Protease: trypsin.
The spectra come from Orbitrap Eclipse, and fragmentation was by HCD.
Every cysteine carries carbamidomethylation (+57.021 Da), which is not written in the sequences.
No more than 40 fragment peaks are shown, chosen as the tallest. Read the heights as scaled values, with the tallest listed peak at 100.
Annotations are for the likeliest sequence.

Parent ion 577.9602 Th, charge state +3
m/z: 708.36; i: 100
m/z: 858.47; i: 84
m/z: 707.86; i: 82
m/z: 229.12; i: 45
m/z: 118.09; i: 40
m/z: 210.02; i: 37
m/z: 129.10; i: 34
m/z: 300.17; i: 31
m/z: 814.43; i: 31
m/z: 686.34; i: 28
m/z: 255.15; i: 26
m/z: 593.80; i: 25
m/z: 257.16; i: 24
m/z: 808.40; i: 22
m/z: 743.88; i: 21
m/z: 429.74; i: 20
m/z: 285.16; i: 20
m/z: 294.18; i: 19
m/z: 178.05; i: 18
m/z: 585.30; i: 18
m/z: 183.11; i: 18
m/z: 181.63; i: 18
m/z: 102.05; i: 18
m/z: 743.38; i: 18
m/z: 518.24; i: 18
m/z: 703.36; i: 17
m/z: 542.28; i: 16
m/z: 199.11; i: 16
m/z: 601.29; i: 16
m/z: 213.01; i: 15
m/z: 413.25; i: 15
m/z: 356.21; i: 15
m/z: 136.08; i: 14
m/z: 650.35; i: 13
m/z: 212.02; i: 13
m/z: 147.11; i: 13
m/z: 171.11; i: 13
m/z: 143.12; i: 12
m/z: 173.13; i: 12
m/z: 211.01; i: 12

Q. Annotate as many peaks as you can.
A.
102.05 imm E
118.09 y1
229.12 y2-H2O
356.21 b3
542.28 b4
585.30 b11-NH3²⁺
593.80 b11²⁺
601.29 internal-PSTSLD
650.35 b12²⁺
686.34 b6
707.86 b13²⁺
708.36 b13²⁺ M+1
743.38 b14²⁺
743.88 b14²⁺ M+1
814.43 b7

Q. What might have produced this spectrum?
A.
* RAQWGSKPSTSLDAEV, high, 99%

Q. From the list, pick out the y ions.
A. y1.

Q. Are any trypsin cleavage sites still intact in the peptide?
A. 1, C-terminal to R1.

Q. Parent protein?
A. Ladinin-1 (Lad1, P57016), residues 513 to 528.